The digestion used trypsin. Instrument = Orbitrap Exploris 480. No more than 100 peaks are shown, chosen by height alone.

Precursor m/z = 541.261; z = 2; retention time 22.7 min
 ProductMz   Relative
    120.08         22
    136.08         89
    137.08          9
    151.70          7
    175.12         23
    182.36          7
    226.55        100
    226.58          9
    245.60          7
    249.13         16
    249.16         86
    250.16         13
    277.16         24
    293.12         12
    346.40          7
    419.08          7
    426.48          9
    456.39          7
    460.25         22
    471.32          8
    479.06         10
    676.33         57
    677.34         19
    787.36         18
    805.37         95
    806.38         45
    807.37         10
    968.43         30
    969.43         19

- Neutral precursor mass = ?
  That works out to 1080.507 Da: (m/z − 1.00728) × 2.

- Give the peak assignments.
  m/z 175.12: y1 +R
m/z 460.25: y4 +GVE
m/z 676.33: y6 +SE
m/z 805.37: y7 +E
m/z 968.43: y8 +Y
m/z 277.16: b2 +LY
m/z 787.36: y7-H2O
m/z 249.16: a2
m/z 293.12: int. YE
m/z 136.08: immonium Y
m/z 137.08: immonium Y+i
m/z 250.16: a2+i
m/z 677.34: y6+i
m/z 806.38: y7+i
m/z 807.37: y7+2i

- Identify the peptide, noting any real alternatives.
    LYESEGVER | 99%

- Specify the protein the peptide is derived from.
  ABC transporter substrate-binding protein (JM64_04340, A0A172T370, Fervidobacterium pennivorans), residues 338 to 346; it is shared, with other genes numbering 1.